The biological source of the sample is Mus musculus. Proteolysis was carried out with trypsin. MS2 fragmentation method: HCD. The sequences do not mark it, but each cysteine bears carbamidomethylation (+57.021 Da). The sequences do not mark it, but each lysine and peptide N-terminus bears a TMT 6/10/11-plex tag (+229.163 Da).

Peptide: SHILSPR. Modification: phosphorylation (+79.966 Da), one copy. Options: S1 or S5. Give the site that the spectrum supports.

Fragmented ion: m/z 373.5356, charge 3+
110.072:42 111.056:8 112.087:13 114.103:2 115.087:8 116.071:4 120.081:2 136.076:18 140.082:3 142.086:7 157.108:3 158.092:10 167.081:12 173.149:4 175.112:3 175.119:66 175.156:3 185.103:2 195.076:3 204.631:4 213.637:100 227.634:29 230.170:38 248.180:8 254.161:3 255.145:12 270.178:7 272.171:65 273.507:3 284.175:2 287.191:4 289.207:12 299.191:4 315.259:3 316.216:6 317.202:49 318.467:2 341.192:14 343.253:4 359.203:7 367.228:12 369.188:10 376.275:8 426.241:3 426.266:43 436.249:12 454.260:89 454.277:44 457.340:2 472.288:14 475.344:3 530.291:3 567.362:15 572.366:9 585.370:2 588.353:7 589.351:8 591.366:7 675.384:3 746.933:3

S5 is the site: SHILS[+79.9663]PR. On the basis of b2^2+ at 227.634, b1 at 317.202 and b2 at 454.260, the site that fits is S5, not S1.

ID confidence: probable, 90%
Alternatives: SHLLS[+79.9663]PR, outside chance, 10%
Assigned peaks under the best match:
* 110.072 = Imm-H
* 112.087 = Imm-R-17
* 157.108 = y1-18
* 158.092 = y1-17
* 175.119 = y1
* 227.634 = b2^2+
* 230.170 = tag ion
* 254.161 = y2-18
* 255.145 = y2-17
* 272.171 = y2
* 284.175 = b3^2+
* 289.207 = a1
* 317.202 = b1
* 341.192 = y3-98
* 426.266 = a2
* 436.249 = b2-18
* 454.260 = b2
* 454.277 = y4-98
* 567.362 = y5-98